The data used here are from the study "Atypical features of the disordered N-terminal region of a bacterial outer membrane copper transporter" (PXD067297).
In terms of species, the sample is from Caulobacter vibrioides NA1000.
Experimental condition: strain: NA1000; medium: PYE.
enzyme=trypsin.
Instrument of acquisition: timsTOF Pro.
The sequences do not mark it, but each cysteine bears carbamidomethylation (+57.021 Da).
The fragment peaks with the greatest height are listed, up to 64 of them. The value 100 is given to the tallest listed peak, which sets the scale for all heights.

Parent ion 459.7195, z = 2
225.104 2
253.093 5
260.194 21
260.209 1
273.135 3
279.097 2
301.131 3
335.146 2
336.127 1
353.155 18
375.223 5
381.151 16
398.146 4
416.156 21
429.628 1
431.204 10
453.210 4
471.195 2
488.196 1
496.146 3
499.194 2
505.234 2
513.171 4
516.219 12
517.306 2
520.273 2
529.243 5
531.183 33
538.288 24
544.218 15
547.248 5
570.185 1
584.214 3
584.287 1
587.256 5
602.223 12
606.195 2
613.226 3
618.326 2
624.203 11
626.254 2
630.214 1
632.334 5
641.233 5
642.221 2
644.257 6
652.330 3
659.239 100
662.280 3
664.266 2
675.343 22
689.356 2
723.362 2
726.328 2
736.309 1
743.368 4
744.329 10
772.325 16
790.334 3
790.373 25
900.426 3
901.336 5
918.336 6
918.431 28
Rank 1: GADHYDLK
How sure: almost certain
Other candidates: nothing close
Elemental formula: C40H59N11O14
Precursor error: +0.2 ppm
Explained intensity: 76%
Organism: Caulobacter vibrioides
Order not fixed by the main ion series: none
Peak assignments: 253.09 [int. DH], 260.19 [y2], 273.14 [int. HY-CO], 279.10 [int. YD], 301.13 [int. HY], 353.16 [a4], 375.22 [y3], 381.15 [b4], 416.16 [int. DHY], 431.20 [y7^2], 516.22 [a5], 520.27 [y4-H2O], 529.24 [int. HYDL], 531.18 [int. DHYD], 538.29 [y4], 544.22 [b5], 641.23 [b6-H2O], 659.24 [b6], 675.34 [y5], 744.33 [a7], 772.33 [b7], 790.37 [y6], 918.43 [precursor]